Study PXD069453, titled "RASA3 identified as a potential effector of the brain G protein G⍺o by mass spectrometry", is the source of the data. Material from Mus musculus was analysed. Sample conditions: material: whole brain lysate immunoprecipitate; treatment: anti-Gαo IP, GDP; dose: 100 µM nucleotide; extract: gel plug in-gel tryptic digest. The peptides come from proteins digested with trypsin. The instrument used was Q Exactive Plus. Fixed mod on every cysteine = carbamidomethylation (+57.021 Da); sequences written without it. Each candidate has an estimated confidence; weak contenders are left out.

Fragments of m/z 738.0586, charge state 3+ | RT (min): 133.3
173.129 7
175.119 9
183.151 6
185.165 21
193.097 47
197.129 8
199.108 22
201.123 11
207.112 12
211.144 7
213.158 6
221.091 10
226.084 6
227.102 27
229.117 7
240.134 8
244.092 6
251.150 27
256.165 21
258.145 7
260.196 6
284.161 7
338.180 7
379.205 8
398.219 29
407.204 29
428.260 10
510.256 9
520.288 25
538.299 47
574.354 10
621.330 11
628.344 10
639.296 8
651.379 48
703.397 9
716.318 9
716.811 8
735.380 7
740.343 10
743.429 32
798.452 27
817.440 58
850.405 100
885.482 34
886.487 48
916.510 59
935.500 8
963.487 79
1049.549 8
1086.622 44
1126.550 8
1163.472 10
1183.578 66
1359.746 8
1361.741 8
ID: [Delta:H(2)C(2)]-VGSHITGGDIYGIVNENSLIK
Certainty: uncertain
Could also be: n/a
Peaks accounted for: 260.196 (y2) | 574.354 (y5) | 703.397 (y6) | 817.440 (y7) | 916.510 (y8) | 1086.622 (y10) | 407.204 (b4) | 520.288 (b5) | 621.330 (b6) | 735.380 (b8) | 850.405 (b9) | 963.487 (b10) | 1126.550 (b11) | 1183.578 (b12) | 935.500 (a10) | 173.129 (internal SL-CO) | 185.165 (internal IV-CO) | 193.097 (internal YG-CO) | 201.123 (internal SL) | 213.158 (internal IV) | 221.091 (internal YG) | 226.084 (internal NE-H2O) | 229.117 (internal DI) | 244.092 (internal NE) | 251.150 (internal HI) | 338.180 (internal SHI)